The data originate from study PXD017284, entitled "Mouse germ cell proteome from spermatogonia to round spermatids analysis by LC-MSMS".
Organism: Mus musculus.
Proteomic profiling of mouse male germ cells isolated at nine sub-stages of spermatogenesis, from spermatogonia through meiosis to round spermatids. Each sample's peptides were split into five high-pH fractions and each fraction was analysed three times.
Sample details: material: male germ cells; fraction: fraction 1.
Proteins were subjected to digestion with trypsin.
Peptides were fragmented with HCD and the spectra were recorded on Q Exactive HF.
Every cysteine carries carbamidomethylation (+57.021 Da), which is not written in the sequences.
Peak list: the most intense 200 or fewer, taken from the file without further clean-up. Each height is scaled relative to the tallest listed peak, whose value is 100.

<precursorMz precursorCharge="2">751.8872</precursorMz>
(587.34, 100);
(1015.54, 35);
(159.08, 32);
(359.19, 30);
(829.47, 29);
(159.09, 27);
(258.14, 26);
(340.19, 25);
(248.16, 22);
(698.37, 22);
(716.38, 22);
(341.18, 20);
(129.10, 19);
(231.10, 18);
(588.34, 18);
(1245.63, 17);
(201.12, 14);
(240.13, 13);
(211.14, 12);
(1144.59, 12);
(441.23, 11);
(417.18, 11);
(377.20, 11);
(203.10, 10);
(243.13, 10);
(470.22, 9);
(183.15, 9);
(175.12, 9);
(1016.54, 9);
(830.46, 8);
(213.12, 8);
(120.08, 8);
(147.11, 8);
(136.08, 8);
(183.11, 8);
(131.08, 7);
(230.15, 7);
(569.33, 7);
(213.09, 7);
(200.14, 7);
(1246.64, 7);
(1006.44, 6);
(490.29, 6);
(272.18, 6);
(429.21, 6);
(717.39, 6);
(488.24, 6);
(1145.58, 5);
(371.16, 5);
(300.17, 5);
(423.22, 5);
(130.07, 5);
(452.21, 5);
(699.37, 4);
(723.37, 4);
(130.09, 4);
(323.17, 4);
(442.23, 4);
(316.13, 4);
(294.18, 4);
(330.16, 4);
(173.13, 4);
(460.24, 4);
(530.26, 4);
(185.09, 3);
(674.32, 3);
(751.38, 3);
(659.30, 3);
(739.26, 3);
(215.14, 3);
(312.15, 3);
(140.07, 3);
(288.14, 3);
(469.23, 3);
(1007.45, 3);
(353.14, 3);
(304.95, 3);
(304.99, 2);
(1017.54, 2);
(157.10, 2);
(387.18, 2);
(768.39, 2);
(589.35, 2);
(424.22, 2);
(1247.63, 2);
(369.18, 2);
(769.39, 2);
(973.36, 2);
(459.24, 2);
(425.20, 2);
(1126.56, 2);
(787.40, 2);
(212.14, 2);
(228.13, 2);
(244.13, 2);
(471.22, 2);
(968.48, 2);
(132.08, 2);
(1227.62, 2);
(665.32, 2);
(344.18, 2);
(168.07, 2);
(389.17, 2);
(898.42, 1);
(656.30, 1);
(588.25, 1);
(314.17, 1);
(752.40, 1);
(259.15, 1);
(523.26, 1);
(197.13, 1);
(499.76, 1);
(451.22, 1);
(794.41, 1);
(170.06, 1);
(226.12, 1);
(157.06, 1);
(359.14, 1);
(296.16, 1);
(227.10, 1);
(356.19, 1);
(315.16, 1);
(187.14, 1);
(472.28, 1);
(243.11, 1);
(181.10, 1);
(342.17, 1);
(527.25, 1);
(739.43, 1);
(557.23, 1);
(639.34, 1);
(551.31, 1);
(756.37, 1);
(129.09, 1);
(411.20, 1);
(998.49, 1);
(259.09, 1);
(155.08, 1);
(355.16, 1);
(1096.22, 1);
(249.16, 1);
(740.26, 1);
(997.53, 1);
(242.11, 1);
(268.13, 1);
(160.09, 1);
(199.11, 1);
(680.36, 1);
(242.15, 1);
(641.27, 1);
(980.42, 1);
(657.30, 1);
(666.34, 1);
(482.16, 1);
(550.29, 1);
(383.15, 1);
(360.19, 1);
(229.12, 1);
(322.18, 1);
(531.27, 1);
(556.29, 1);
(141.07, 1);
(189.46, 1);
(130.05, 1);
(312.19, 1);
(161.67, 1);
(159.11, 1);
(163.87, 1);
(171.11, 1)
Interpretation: TGVTEWLEPLETK [99%]
Modified residues: none
Chemical formula: C68H107N15O23
Mass error: -4.4 ppm
Intensity explained: 79%
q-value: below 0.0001
Source protein: Protein zwilch homolog (Zwilch, Q8R060)
Protein positions: 281-293
Neutral mass: 1501.760 Da
Residues whose order the peaks leave open: T1-G2
Peak annotations:
129.10 → y1-H2O
130.09 → y1-NH3
131.08 → a2
141.07 → b2-H2O
147.11 → y1
157.10 → internal-GV
159.08 → b2
159.09 → Imm-W
160.09 → Imm-W 13C
173.13 → internal-VT-CO
183.11 → internal-VT-H2O
183.15 → internal-PL-CO
199.11 → internal-EP-CO
201.12 → internal-VT
203.10 → internal-TE-CO
211.14 → internal-PL
213.09 → internal-TE-H2O
215.14 → internal-LE-CO
227.10 → internal-EP
230.15 → a3
231.10 → internal-TE
240.13 → b3-H2O
243.13 → internal-LE
248.16 → y2
249.16 → y2 13C
258.14 → b3
259.15 → b3 13C
272.18 → internal-WL-CO
300.17 → internal-WL
312.15 → internal-VTE-H2O
316.13 → internal-EW
322.18 → internal-LEP-H2O
330.16 → internal-VTE
340.19 → internal-LEP
341.18 → b4-H2O
344.18 → internal-LET
359.19 → b4
360.19 → b4 13C
377.20 → y3
387.18 → internal-GVTE
411.20 → internal-EWL-H2O
417.18 → internal-TEW
429.21 → internal-EWL
441.23 → internal-PLET
460.24 → a5
469.23 → internal-EPLE
470.22 → b5-H2O
472.28 → y4-H2O
488.24 → b5
490.29 → y4
499.76 → y8-NH3++
530.26 → internal-TEWL
531.27 → internal-TEWL 13C
569.33 → y5-H2O
587.34 → y5
588.34 → y5 13C
589.35 → y5 13C2
656.30 → b6-H2O
674.32 → b6
698.37 → y6-H2O
699.37 → y6-H2O 13C
716.38 → y6
717.39 → y6 13C
787.40 → b7
829.47 → y7
830.46 → y7 13C
898.42 → b8-H2O
997.53 → y8-H2O
1015.54 → y8
1016.54 → y8 13C
1017.54 → y8 13C2
1144.59 → y9
1227.62 → y10-H2O
1245.63 → y10
1246.64 → y10 13C
1247.63 → y10 13C2